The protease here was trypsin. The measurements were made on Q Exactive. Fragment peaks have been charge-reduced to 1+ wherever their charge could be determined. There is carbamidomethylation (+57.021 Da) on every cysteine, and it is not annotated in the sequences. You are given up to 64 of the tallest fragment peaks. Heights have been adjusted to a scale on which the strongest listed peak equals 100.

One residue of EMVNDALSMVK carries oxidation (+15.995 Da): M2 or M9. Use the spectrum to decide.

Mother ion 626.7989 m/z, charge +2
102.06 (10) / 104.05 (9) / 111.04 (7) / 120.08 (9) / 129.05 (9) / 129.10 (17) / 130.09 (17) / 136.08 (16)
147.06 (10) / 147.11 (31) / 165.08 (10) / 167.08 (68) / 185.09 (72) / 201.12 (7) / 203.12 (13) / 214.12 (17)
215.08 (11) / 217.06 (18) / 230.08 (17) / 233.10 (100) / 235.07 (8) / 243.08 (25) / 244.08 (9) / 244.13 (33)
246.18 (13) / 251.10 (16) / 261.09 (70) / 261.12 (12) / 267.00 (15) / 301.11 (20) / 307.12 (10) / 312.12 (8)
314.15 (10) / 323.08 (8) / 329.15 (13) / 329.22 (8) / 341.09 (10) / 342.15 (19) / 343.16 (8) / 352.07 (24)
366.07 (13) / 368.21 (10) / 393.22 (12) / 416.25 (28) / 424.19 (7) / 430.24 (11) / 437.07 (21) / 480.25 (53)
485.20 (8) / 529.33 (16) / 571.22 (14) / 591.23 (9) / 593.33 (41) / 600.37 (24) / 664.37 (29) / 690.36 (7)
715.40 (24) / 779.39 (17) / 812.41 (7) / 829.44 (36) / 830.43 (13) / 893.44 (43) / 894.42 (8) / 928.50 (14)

Evidence: b2 at 261.09, y5 at 593.33 and y8 at 893.44. Fits M9. Does not fit M2. The site is M9: EMVNDALSM(ox)VK.

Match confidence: almost certain, 99%
Annotated peaks:
y1 147.11
y2 246.18
y3 393.22
y4 480.25
y5 593.33
y6 664.37
y7 779.39
y8 893.44
b2 261.09
y1-H2O 129.10
y1-NH3 130.09
y3-CH4SO 329.22
y4-CH4SO 416.25
y5-CH4SO 529.33
y6-CH4SO 600.37
y7-CH4SO 715.40
y8-CH4SO 829.44
b2-H2O 243.08
b3-H2O 342.15
b5-H2O 571.22
a1 102.06
a2 233.10
internal-NDA 301.11
internal-VND 329.15
imm M 104.05